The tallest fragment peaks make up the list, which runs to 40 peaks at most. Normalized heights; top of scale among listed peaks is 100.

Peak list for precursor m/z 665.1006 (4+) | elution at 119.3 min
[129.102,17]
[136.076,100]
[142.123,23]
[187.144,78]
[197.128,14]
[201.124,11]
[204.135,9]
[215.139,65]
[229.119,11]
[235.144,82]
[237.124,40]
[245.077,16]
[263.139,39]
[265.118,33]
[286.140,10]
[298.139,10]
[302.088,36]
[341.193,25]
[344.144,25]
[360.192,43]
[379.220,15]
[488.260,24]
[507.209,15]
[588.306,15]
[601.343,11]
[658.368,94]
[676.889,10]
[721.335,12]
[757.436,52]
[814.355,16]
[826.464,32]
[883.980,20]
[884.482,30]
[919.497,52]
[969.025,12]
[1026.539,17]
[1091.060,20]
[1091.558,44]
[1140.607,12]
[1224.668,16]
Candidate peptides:
1) ITYVEDVADGLEKGPEALVGLFHGK 0.99
Modifications: none | Chemical formula: C121H189N29O38 | Calculated mass: 2656.3748 Da | Precursor mass error: -0.6 ppm | Share of listed intensity explained: 94% | Cleavages seen: 16 of 24 | Precursor neutral mass: 2656.373 Da
Peak identities: 204.135 = y2 +GK | 341.193 = y3 +H | 488.260 = y4 +F | 601.343 = y5 +L | 201.124 = y5 3+ | 658.368 = y6 +G | 757.436 = y7 +V | 379.220 = y7 2+ | 1224.668 = y12 | 676.889 = y13 2+ +K | 826.464 = y16 2+ +GLE | 883.980 = y17 2+ +D | 919.497 = y18 2+ +A | 969.025 = y19 2+ +V | 1026.539 = y20 2+ +D | 1091.060 = y21 2+ +E | 1140.607 = y22 2+ +V | 215.139 = b2 +IT | 721.335 = b6 | 129.102 = y1-H2O | 197.128 = b2-H2O | 360.192 = b3-H2O | 588.306 = b5-H2O | 187.144 = a2 | 229.119 = internal-VE | 235.144 = internal-YV-CO | 237.124 = internal-TY-CO | 245.077 = internal-ED | 263.139 = internal-YV | 265.118 = internal-TY | 286.140 = internal-DVA | 298.139 = internal-PEA | 344.144 = internal-VED | 507.209 = internal-YVED | 136.076 = imm. Y | 884.482 = y17 2+ iso1 | 1091.558 = y21 2+ iso1

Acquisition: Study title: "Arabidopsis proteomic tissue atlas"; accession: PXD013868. Organism of origin: Arabidopsis thaliana. Conditions of this sample: strain: Columbia-0; genotype: wild type. Proteins were digested with trypsin. Setup: Q Exactive HF, HCD.